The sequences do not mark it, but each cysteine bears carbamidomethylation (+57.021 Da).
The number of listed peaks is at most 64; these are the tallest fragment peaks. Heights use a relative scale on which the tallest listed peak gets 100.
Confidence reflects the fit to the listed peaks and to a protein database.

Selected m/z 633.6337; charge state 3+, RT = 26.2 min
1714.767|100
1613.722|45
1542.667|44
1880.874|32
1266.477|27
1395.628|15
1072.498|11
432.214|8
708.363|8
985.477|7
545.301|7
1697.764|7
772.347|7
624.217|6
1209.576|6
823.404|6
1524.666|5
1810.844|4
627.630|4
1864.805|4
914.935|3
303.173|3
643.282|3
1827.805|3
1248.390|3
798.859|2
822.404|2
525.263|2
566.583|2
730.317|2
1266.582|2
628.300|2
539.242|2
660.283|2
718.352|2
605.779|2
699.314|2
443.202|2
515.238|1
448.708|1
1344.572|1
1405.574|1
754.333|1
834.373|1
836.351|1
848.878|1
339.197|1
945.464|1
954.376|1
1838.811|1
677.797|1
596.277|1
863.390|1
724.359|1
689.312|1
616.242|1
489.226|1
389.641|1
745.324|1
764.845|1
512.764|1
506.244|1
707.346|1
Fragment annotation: y3 +GAR 303.173 | y4 +E 432.214 | y5 +I 545.301 | y6 +Y 708.363 | y7 +N 822.404 | y8 +Y 985.477 | y9 +S 1072.498 | y10 +H 1209.576 | y11 +G 1266.582 | y12 +E 1395.628 | y13 +F 1542.667 | y14 +A 1613.722 | y15 +T 1714.767 | b10^2 539.242 | b11^2 +N 596.277 | b12^2 +Y 677.797 | b14^2 +IE 798.859 | y12-18^2 689.312 | y13-18 1524.666 | y15-17 1697.764 | y15-18^2 848.878 | y16-17 1810.844 | b4-18 339.197 | b9-18^2 448.708 | p-18^3 627.630
Top hit: ALTAFEGHSYNYIEGAR (almost certain, 99%)
Modifications: none; Precursor error: -8.7 ppm; Share of listed intensity explained: 69%; Bonds covered: 13 of 16; Protein: Glutamate dehydrogenase (PDIGIT_LOCUS11818, A0A9W4UM32); Residues: 281-297; Taxon: Periconia digitata

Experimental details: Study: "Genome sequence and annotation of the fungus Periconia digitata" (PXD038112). Taxon: Periconia digitata. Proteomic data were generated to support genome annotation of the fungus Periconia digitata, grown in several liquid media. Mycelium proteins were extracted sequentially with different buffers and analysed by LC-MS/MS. Experimental condition: strain: Y3 (CNCM I-4278); material: mycelium. Digested with trypsin. Instrument | timsTOF Pro.